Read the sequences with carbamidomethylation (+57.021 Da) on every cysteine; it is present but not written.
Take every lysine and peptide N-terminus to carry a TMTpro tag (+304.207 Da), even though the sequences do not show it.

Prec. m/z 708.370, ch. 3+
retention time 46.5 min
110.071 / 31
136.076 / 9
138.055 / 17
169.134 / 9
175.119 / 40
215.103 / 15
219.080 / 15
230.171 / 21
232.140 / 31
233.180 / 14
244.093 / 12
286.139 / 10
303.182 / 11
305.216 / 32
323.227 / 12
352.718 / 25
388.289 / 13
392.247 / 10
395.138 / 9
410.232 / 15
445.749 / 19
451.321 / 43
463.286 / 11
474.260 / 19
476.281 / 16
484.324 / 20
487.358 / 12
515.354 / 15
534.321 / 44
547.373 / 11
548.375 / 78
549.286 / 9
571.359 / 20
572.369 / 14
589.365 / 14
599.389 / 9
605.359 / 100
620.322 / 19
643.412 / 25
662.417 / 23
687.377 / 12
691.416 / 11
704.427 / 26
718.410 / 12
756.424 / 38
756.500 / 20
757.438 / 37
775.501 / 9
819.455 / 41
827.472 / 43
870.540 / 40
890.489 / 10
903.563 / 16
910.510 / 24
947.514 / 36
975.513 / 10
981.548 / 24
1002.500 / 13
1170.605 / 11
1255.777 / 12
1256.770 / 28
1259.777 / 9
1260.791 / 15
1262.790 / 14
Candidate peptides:
1. SAAAVDAGMAM[Oxidation]AGQSPVLR [70%]
2. SAAAVDAGM[Oxidation]AMAGQSPVLR [25%]
The doubt is over which residue is modified.
Protein: Polypyrimidine tract-binding protein 1 (PTBP1, P26599); Taxon: Homo sapiens; Neutral mass: 2122.088 Da
Peak assignments (first sequence):
m/z 605.359: b4
m/z 534.321: b3
m/z 827.472: y8
m/z 819.455: b6
m/z 175.119: y1
m/z 947.514: b8
m/z 305.216: whole tag
m/z 704.427: b5
m/z 981.548: y10-64
m/z 910.510: y9-64
m/z 484.324: y4
m/z 571.359: y5
m/z 244.093: DAG internal
m/z 463.286: b2
m/z 286.139: AVD internal
m/z 392.247: b1
m/z 890.489: b7

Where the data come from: organism=Homo sapiens. Sample conditions: material: cells. Digestion was done with trypsin. Fragmented using HCD.